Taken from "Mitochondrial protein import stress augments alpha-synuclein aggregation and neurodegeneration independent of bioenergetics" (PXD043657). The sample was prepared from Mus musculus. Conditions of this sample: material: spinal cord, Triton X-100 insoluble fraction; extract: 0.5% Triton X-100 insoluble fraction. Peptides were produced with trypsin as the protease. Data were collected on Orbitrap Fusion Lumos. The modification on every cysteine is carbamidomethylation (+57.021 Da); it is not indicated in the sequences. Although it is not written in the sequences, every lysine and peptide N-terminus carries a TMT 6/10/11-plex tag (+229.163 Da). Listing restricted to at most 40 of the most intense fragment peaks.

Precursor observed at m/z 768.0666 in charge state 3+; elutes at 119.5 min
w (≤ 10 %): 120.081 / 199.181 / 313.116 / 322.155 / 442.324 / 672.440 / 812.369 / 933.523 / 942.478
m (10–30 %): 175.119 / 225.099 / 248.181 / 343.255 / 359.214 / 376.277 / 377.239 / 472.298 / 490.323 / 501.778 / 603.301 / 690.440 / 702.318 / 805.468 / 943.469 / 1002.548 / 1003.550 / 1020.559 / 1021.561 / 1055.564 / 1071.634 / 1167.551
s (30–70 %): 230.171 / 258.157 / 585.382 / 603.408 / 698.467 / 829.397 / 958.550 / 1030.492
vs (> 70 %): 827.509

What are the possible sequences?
{"EILLEMIHSIQNSQDM(ox)R": "confident"}

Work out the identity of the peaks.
{"b5": 827.509, "y2-CH4SO": 258.157, "b6": 958.550, "tag ion": 230.171, "b3": 585.382, "b4": 698.467, "y9-CH4SO": 1030.492, "b2": 472.298, "b1": 359.214, "y1": 175.119, "b7": 1071.634, "y10-CH4SO": 1167.551, "y6-CH4SO": 702.318, "y2": 322.155}

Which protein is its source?
BAG family molecular chaperone regulator 2 (Bag2, Q91YN9), residues 54 to 70.